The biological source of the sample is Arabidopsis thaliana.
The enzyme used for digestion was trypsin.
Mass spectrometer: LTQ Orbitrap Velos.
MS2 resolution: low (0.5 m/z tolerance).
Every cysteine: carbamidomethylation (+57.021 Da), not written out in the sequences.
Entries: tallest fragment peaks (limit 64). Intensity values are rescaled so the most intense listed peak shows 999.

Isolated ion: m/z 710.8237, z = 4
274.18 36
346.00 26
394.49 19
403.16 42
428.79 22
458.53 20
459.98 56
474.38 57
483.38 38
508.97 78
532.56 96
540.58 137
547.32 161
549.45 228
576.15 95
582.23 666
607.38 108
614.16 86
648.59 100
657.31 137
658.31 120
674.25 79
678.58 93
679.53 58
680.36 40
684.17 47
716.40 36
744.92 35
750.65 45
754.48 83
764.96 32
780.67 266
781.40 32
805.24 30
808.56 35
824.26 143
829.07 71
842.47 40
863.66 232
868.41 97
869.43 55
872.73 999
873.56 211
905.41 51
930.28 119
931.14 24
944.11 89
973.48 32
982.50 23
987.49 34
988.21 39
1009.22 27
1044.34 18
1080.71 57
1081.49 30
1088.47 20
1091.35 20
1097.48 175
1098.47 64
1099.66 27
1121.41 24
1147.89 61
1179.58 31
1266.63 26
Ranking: {"SRTDM[Oxidation]FNNDPSFVSSPHSTGIPGSMR": "secure"}
Molecular formula: C118H182N36O42S2; Monoisotopic mass: 2839.2654 Da; Error: +0.1 ppm; Share of listed intensity explained: 62%; Cleavages seen: 10 of 25; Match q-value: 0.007; Order not shown by the fragments: S1-M5, F12-V13, S14-H17, S18-I21, P22-R26
Identified fragments: y5+ at 547.32, y5++ at 274.18, y9+ at 905.41, y13++ at 657.31, y15++ at 780.67, y16++ at 824.26, y17++ at 872.73, y17+++ at 582.23, y18++ at 930.28, b5+ at 607.38, b6+ at 754.48, b7+ at 868.41, b8+ at 982.50, b9+ at 1097.48, b9++ at 549.45, y13-H2O++ at 648.59, y17-H2O++ at 863.66, b7+ 13C at 869.43, b9+ 13C at 1098.47